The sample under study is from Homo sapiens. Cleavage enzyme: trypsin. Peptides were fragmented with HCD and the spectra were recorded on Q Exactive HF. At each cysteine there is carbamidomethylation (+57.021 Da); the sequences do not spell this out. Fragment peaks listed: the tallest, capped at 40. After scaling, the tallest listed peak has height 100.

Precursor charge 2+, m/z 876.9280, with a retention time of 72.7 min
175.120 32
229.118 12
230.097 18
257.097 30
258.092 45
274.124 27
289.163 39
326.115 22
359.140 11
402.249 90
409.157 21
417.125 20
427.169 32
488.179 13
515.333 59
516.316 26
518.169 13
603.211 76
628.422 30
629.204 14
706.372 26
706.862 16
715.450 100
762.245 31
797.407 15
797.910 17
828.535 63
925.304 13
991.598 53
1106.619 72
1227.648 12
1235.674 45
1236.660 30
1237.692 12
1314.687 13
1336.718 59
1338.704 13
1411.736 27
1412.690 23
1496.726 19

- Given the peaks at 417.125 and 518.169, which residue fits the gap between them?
  Subtraction gives 101.044, which matches the residue mass of threonine (T) (101.048).

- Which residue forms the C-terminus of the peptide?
  That is arginine (R).

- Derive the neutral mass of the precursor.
  1751.841 Da, found by subtracting 1.00728 from the m/z and multiplying the difference by 2.

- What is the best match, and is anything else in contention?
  {"[Formyl]-MPCTEDYLSLILNR": "strong"}

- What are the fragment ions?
  y1 = 175.120; int. PC-CO = 230.097; b2 = 257.097; int. PC = 258.092; y2 = 289.163; int. PCT = 359.140; y3 = 402.249; b3 = 417.125; y4 = 515.333; b4 = 518.169; int. PCTED = 603.211; y5 = 628.422; b5-H2O = 629.204; y6 = 715.450; b6 = 762.245; y13(2+) = 797.407; y13(2+) 13C = 797.910; y7 = 828.535; b7 = 925.304; y8 = 991.598; y9 = 1106.619; y10 = 1235.674; y11 = 1336.718